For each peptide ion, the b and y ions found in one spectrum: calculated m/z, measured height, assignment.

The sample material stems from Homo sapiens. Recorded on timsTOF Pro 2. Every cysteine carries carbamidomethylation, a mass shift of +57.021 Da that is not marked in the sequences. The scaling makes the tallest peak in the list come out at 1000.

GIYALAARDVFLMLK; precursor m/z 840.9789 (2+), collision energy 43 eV
260.20 (1000) y2
334.18 (129) b3
391.24 (617) y3
405.21 (667) b4
518.30 (577) b5
589.33 (483) b6
750.46 (174) y6
931.50 (492) b9
1030.57 (582) b10
1092.62 (134) y9
1163.66 (194) y10
1177.64 (224) b11
1290.72 (254) b12
1421.76 (124) b13
1534.85 (338) b14

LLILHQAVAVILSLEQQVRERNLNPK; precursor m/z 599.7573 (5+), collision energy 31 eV
227.18 (404) b2
340.26 (303) b3
395.25 (501) b7^2
480.31 (583) b9^2
513.79 (344) y8^2
563.33 (366) y9^2
718.46 (117) b6
741.44 (158) y6
755.91 (417) y12^2
789.50 (155) b7
812.45 (486) y13^2
855.97 (1000) y14^2
888.57 (177) b8
912.51 (691) y15^2
959.60 (338) b9
969.05 (233) y16^2
1018.58 (325) y17^2
1054.10 (287) y18^2
1058.67 (145) b10
1171.76 (79) b11
1203.18 (379) y21^2

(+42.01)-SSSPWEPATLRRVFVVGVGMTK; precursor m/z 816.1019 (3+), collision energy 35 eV
217.08 (556) b2
304.11 (905) b3
436.22 (825) y4
587.25 (897) b5
705.86 (817) b12^2
716.29 (627) b6
781.96 (460) y14^2
817.48 (889) y15^2
828.93 (444) b14^2
866.01 (651) y16^2
930.53 (778) y17^2
937.52 (690) y9
1023.57 (87) y18^2
1034.55 (540) b19^2
1072.10 (397) y19^2
1100.07 (595) b20^2
1115.61 (778) y20^2
1150.60 (1000) b21^2

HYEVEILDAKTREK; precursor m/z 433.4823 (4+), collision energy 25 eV
301.13 (542) b2
366.72 (1000) y6^2
424.24 (636) y7^2
430.17 (409) b3
432.26 (331) y3
480.78 (851) y8^2
529.24 (289) b4
533.30 (500) y4
537.32 (607) y9^2
601.84 (393) y10^2
658.28 (508) b5
661.40 (331) y5
732.44 (219) y6
771.37 (252) b6
847.46 (331) y7
960.55 (281) y8

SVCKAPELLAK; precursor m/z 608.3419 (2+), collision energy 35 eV
218.15 (416) y2
331.23 (331) y3
347.14 (351) b3
444.32 (167) y4
475.23 (184) b4
546.27 (592) b5
670.41 (755) y6
741.45 (1000) y7
772.37 (547) b7
869.55 (784) y8
885.45 (506) b8
998.53 (441) b9
1029.58 (694) y9
1069.57 (310) b10

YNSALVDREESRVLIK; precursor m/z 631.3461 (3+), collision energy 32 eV
278.11 (377) b2
365.15 (145) b3
549.27 (133) b5
565.34 (405) y9^2
622.85 (28) y10^2
672.39 (394) y11^2
715.48 (102) y6
728.93 (1000) y12^2
764.45 (363) y13^2
807.96 (249) y14^2
816.92 (278) b14^2
844.53 (414) y7
864.98 (674) y15^2
873.46 (363) b15^2
1048.51 (181) b9
1177.55 (235) b10

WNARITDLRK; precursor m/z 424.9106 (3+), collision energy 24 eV
301.13 (191) b2
303.21 (241) y2
416.30 (297) y3
451.28 (300) y7^2
486.80 (384) y8^2
528.27 (500) b4
531.32 (400) y4
543.82 (1000) y9^2
563.81 (172) b9^2
632.37 (391) y5
745.46 (325) y6

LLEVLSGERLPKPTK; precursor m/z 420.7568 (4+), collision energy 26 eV
345.21 (786) y3
356.22 (673) b3
420.28 (946) y7^2
499.29 (821) b9^2
556.82 (1000) y10^2
570.36 (673) y5
613.37 (655) y11^2
662.90 (726) y12^2
683.45 (345) y6
1110.65 (303) b10

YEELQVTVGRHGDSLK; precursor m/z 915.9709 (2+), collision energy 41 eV
347.23 (758) y3
462.26 (1000) y4
519.28 (409) y5
663.30 (577) b5
962.48 (148) b8
1069.57 (510) y10
1168.64 (67) y11

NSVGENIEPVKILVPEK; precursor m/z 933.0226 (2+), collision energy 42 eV
373.21 (752) y3
585.36 (651) y5
601.26 (670) b6
714.34 (716) b7
1022.66 (605) y9
1151.70 (239) y10
1378.83 (1000) y12
1393.77 (367) b13
1492.84 (927) b14
1507.87 (385) y13

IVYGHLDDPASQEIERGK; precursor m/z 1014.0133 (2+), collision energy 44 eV
360.24 (779) y3
570.30 (726) b5
602.36 (549) y5
683.39 (796) b6
798.41 (1000) b7
913.44 (584) b8
946.50 (770) y8
1081.53 (770) b10
1114.59 (929) y10
1229.61 (593) y11

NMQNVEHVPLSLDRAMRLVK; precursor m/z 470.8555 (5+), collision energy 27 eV
437.28 (318) y7^2
581.79 (419) b10^2
594.85 (707) y10^2
651.39 (869) y11^2
699.92 (1000) y12^2
749.45 (288) y13^2
817.98 (556) y14^2
873.55 (480) y7
932.04 (717) y16^2
1049.48 (490) b9